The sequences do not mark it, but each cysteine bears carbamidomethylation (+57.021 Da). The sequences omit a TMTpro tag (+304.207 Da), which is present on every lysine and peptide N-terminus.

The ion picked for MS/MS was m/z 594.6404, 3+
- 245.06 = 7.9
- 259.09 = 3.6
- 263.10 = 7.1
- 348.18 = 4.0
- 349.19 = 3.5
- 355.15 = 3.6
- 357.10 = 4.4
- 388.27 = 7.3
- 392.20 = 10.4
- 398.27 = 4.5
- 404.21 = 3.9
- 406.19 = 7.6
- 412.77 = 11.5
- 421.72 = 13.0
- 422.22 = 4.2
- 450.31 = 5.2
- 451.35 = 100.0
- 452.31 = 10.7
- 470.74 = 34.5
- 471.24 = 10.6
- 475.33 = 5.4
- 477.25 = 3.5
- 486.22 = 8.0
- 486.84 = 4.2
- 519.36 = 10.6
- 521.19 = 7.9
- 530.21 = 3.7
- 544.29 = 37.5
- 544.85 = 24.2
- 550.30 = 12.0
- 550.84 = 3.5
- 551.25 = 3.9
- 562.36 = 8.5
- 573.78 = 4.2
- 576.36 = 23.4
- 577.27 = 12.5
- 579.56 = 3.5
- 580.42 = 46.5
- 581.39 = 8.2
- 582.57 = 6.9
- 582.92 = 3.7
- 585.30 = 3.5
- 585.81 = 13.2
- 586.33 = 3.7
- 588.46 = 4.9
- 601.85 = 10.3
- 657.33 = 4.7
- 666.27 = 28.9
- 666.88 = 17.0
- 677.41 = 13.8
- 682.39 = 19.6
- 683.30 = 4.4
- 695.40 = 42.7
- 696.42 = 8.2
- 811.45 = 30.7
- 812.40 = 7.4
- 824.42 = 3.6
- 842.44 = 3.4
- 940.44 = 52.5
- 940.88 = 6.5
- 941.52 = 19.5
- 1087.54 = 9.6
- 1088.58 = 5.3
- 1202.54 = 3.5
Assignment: DVYEEFDEK
Match probability: 99%
PTMs: only the fixed ones | Formula: C68[13C]14H122N12[15N]4O27 | Calculated monoisotopic mass: 1780.9016 Da | Error: -1.3 ppm | Share of listed intensity explained: 69% | Bond coverage: 7 of 8 | Source protein: DNA polymerase alpha catalytic subunit (POLA1, P09884) | Measured neutral mass: 1780.899 Da | Residues the ladder does not order: D1-V2
Assigned peaks: 451.35: y1, 580.42: y2, 695.40: y3, 348.18: y3(2+), 842.44: y4, 421.72: y4(2+), 486.22: y5(2+), 550.84: y6(2+), 519.36: b2, 682.39: b3, 811.45: b4, 406.19: b4(2+), 940.44: b5, 470.74: b5(2+), 1087.54: b6, 544.29: b6(2+), 1202.54: b7, 601.85: b7(2+), 666.27: b8(2+), 562.36: y2-H2O, 677.41: y3-H2O, 824.42: y4-H2O, 412.77: y4-H2O(2+), 477.25: y5-H2O(2+), 657.33: b8-H2O(2+), 392.20: a1, 452.31: y1 13C, 581.39: y2 13C, 683.30: b3 13C, 696.42: y3 13C, 812.40: b4 13C, 1088.58: b6 13C

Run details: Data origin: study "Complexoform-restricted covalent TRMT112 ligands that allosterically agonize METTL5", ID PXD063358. Origin (species): Homo sapiens. Conditions of this sample: strain: Ramos; material: cells; extract: streptavidin enrichment of probe-labelled proteins (protein-directed ABPP); method: TMT multiplex, MS3, Orbitrap; multiplexed conditions: DMSO or competitors FWG-1A, FWG-1B, FWG-2A, FWG-2B (50 µM, 3 h) followed by alkyne probes FWG-3A, FWG-3B, FWG-4A, FWG-4B (10 µM, 1 h); fraction: 03. Proteolysis: trypsin. Fragmentation used: CID. Low-resolution MS/MS; allow 0.5 m/z on fragment masses.